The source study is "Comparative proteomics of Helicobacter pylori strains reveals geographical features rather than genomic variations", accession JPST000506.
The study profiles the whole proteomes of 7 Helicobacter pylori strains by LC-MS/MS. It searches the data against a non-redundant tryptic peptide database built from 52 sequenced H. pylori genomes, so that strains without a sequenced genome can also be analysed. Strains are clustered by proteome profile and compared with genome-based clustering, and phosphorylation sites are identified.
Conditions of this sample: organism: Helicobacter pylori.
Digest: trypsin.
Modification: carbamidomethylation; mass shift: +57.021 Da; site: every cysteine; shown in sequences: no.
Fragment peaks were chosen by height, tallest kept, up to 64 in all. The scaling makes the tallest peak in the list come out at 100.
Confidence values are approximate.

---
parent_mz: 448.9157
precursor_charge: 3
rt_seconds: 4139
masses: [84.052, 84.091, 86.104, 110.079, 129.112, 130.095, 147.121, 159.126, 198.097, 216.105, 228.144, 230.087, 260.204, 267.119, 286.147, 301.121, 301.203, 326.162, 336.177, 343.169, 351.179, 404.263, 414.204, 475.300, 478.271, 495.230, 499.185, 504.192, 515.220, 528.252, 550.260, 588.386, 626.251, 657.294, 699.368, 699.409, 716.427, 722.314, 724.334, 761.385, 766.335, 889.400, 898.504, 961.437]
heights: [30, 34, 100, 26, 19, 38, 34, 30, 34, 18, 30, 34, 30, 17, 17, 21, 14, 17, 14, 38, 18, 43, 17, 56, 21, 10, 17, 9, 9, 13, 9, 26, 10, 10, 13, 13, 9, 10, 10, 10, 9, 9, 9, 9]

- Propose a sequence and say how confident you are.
  INDANTQIASGLK
Conf.: secure

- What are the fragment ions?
  * 475.30 = y5
* 404.26 = y4
* 343.17 = b3
* 147.12 = y1
* 228.14 = b2
* 260.20 = y2
* 588.39 = y6
* 301.12 = internal NDA
* 216.11 = internal ASG
* 414.20 = b4
* 528.25 = b5
* 699.41 = y7-NH3